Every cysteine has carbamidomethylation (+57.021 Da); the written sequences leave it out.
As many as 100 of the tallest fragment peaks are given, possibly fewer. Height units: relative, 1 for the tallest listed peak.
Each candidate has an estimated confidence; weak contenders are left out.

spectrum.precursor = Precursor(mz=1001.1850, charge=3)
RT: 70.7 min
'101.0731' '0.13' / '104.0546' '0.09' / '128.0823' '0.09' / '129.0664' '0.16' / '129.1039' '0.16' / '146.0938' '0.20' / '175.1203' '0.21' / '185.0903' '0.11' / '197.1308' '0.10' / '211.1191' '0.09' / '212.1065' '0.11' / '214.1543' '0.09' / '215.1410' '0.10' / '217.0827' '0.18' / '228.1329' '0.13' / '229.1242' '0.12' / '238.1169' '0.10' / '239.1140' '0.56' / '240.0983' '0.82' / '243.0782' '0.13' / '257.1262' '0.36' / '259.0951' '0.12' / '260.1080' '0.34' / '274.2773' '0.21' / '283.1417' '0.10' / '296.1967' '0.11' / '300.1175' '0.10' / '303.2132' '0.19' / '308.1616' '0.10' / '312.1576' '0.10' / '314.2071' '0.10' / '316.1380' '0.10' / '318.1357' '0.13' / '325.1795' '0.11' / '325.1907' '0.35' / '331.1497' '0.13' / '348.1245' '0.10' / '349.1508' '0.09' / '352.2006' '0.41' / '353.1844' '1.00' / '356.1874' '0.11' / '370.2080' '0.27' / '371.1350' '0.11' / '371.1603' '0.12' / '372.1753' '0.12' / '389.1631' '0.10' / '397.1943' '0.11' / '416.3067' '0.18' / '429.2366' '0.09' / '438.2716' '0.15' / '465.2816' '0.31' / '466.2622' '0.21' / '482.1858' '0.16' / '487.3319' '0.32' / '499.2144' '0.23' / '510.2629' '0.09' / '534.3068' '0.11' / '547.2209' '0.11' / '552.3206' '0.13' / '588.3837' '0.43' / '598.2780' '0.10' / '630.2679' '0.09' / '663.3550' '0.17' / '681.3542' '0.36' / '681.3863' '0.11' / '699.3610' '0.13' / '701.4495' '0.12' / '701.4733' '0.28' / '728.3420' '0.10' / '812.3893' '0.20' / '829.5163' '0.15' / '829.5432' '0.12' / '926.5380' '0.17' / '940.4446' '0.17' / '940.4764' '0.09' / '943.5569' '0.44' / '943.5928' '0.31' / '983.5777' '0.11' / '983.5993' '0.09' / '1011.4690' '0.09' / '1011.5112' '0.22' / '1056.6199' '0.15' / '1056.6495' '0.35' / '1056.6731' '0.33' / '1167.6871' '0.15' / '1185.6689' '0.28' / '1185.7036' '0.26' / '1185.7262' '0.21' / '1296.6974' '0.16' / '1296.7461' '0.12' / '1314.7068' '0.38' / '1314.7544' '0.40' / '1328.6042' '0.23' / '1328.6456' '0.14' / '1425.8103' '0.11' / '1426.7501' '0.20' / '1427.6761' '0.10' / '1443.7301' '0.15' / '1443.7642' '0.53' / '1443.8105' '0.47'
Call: QQLLSEMQATTDVLEEEINQLTALKR (prob. 99%)
Mods: none
Chemical formula: C127H217N35O46S
Calculated monoisotopic mass: 3000.5438 Da
Error: -3.5 ppm
Explained intensity: 56%
Protein match: Coiled-coil domain-containing protein 40 (Ccdc40, Q8BI79)
Taxon: Mus musculus
Residues whose order the peaks leave open: L4-E6, M7-L14, A23-L24
Annotation: 104.0546 = imm. M | 175.1203 = y1 | 217.0827 = SE internal | 228.1329 = IN internal | 239.1140 = b2-H2O | 240.0983 = b2-NH3 | 257.1262 = b2 | 260.1080 = MQ internal | 296.1967 = LLS-H2O internal | 303.2132 = y2 | 314.2071 = LLS internal | 348.1245 = SEM internal | 352.2006 = b3-H2O | 353.1844 = b3-NH3 | 370.2080 = b3 | 372.1753 = LEE internal | 389.1631 = ATTD internal | 429.2366 = TDVL internal | 465.2816 = b4-H2O | 466.2622 = b4-NH3 | 487.3319 = y4 | 552.3206 = b5-H2O | 588.3837 = y5 | 681.3542 = b6-H2O | 699.3610 = b6 | 701.4733 = y6 | 812.3893 = b7-H2O | 829.5163 = y7 | 926.5380 = y8-NH3 | 940.4446 = b8-H2O | 943.5569 = y8 | 1011.5112 = b9-H2O | 1056.6495 = y9 | 1167.6871 = y10-H2O | 1185.7036 = y10 | 1296.7461 = y11-H2O | 1314.7544 = y11 | 1328.6042 = b12-H2O | 1426.7501 = y12-NH3 | 1427.6761 = b13-H2O | 1443.7642 = y12

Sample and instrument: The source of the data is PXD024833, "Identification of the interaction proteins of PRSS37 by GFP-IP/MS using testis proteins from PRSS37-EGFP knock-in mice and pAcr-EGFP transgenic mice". The sample comes from Mus musculus. Sample details: material: testis; genotype: PRSS37-EGFP knock-in heterozygous; extract: anti-GFP immunoprecipitation. Enzyme: trypsin. Instrument: TripleTOF 5600.